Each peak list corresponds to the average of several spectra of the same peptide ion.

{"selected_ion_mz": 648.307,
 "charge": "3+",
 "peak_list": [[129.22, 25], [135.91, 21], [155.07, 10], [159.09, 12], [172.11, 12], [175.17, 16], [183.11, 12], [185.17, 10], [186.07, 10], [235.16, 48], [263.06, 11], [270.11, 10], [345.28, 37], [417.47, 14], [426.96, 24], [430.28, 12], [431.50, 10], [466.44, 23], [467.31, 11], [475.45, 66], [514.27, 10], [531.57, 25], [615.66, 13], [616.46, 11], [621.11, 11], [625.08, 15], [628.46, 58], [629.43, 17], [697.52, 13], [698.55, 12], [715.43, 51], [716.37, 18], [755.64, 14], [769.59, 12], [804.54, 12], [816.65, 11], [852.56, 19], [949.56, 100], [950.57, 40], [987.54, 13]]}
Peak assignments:
  175.17 y1 +R
  345.28 y3 +IG
  628.46 y6 +PAD
  715.43 y7 +S
  852.56 y8 +H
  426.96 y8^2
  949.56 y9 +P
  475.45 y9^2
  625.08 y12^2 +SVI
  755.64 y14^2 +NF
  172.11 b2 +GN
  155.07 b2-17
  270.11 b3-17
  629.43 y6 isotope
  716.37 y7 isotope
  950.57 y9 isotope
ID: GNDM(+15.99)NFSVIPHSPADIGR
Confidence in the match: very strong
Close rivals: -
PTMs: oxidation on M4 | Calculated monoisotopic mass: 1941.9003 Da | Cleavages seen: 9 of 17

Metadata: The specimen is from Zea mays. The method of fragmentation was HCD. The fragment scans are low resolution (about ±0.5 m/z).